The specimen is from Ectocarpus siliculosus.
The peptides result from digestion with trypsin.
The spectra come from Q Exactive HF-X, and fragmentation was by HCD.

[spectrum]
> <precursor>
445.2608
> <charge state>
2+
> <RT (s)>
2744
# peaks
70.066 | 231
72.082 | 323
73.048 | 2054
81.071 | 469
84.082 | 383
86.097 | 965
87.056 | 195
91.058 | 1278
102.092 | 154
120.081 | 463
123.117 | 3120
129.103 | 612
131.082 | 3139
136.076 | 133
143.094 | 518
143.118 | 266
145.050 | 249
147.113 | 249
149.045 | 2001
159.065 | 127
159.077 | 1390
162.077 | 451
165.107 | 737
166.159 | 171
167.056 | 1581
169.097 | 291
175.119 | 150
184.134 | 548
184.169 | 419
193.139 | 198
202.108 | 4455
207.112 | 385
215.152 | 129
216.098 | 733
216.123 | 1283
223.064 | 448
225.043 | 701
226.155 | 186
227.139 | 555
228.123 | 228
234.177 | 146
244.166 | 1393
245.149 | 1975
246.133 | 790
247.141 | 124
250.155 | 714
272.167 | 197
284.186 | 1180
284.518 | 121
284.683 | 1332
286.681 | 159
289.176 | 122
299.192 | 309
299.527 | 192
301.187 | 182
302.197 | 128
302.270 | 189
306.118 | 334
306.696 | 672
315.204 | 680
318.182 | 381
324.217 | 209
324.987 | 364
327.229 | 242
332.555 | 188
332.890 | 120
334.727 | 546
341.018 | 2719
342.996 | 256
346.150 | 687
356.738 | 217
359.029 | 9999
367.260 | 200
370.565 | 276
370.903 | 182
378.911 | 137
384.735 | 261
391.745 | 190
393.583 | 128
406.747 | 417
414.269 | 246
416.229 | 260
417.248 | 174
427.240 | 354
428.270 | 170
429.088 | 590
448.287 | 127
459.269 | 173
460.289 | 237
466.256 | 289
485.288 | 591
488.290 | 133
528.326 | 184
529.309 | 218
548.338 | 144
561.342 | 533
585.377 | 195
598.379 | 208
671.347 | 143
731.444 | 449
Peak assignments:
147.113  y1+ +K
244.166  y2+ +P
315.204  y3+ +A
414.269  y4+ +V
561.342  y5+ +F
731.444  y7+ +GL
159.077  b2+ +SA
216.098  b3+ +G
129.103  y1-H2O+
226.155  y2-H2O+
227.139  y2-NH3+
131.082  a2+
70.066  imm(P)
72.082  imm(V)
84.082  imm(K-NH3)
86.097  imm(L/I)
120.081  imm(F)
Suggested sequence: SAGLFVAPK (0.95)
Modified residues: none
Precursor mass error: +0.2 ppm
Matched intensity: 19%
Source protein: PsbP C-terminal domain-containing protein (Esi_0368_0002, D8LLI1)
Precursor neutral mass: 888.507 Da
Specificity: one end was not made by the enzyme